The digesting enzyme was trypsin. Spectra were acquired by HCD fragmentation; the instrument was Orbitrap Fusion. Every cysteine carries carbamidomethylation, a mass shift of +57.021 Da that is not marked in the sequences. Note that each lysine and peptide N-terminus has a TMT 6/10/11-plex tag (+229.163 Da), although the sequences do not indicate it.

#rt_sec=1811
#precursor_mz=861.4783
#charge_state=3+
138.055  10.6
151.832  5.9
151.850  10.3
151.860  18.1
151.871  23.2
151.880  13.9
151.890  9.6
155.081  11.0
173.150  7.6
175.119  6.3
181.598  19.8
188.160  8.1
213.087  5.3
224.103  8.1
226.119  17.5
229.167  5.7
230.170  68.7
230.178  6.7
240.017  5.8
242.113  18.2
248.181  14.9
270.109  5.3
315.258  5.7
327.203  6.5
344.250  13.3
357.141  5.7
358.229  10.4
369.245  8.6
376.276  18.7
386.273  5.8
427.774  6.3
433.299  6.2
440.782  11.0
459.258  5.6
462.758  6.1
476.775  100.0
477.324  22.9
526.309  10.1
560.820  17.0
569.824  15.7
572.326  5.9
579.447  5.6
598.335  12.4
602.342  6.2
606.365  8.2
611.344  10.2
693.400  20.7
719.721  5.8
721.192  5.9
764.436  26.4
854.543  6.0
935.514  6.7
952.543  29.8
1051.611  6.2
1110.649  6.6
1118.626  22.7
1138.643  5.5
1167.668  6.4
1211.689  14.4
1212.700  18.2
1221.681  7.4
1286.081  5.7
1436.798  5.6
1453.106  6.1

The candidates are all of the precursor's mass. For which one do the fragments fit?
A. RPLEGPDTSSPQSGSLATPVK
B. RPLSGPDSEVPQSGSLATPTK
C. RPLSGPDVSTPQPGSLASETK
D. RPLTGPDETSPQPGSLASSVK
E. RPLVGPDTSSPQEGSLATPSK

RPLSGPDVSTPQPGSLASETK, labeled C.

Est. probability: 99%
Annotated peaks:
ion	m/z
internal GP	155.081
internal PD	213.087
internal SGP-H2O	224.103
internal PQ	226.119
whole tag	230.170
internal SGP	242.113
internal GPD	270.109
internal SGPD	357.141
y1	376.276
b1	386.273
b7^2	476.775
y2	477.324
b8^2	526.309
b9-H2O^2	560.820
b9^2	569.824
y3	606.365
b10-H2O^2	611.344
y4	693.400
y5	764.436
b7-NH3	935.514
b7	952.543
b8	1051.611
a9	1110.649
y9	1118.626
b9	1138.643
b10-H2O	1221.681